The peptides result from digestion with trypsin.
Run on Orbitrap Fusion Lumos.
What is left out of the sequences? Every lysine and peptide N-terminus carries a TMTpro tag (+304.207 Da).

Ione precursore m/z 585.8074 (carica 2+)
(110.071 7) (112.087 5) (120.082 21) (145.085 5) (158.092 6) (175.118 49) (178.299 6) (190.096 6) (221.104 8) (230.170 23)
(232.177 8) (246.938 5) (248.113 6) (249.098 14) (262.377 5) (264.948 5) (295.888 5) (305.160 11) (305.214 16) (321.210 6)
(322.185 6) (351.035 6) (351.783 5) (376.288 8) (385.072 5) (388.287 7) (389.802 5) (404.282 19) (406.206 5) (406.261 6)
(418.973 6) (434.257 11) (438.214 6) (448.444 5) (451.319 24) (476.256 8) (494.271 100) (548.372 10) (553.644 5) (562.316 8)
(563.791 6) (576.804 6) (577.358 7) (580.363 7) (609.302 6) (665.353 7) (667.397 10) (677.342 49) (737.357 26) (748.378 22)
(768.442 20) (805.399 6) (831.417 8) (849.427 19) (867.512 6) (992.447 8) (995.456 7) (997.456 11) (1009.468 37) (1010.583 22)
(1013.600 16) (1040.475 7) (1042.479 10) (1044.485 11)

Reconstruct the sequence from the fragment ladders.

The precursor ion (m/z 585.8074, charge 2+) has a neutral mass of 1169.600 Da.

Take water plus a proton (19.018) as the start and read the y series from the C-terminus:
y1 175.118: +156.100 = R
y2 322.185: +147.067 = F
y4 494.271: +172.086 = possibly A + T (order not shown)
y5 609.302: +115.031 = D
y ion 737.357: +128.055 = possibly Q, or A + G (order not shown)
What is left from the last y ion to MH+: 433.25 = E with the terminal +304.21

b series read N-terminus first; origin at a proton (1.007):
b1 434.257: +433.250 = E with the terminal +304.21
b ion 562.316: +128.059 = possibly Q, or A + G (order not shown)
b ion 677.342: +115.026 = D
b ion 748.378: +71.036 = A
b ion 849.427: +101.049 = T
The last b ion falls 303.17 short of MH+ minus water, which corresponds to possibly F + R (order not shown)

These singly charged ions give only part of the sequence: E<128.059>DATFR.

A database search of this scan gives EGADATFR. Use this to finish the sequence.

Gap 128.059 -> GA (128.059)
The peptide's calculated mass is 1169.600 Da.

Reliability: firm, 98%
Peak labels:
- y4, 494.27
- b4, 677.34
- y1, 175.12
- y7, 737.36
- b5, 748.38
- imm F, 120.08
- b6, 849.43
- intact tag, 305.21
- y2-NH3, 305.16
- b1, 434.26
- b3, 562.32
- b6-H2O, 831.42
- y4-H2O, 476.26
- y2, 322.19
- precursor-H2O^2+, 576.80
- a1, 406.26
- y1-NH3, 158.09
- y5, 609.30
- y3-NH3, 406.21
- imm R-NH3, 112.09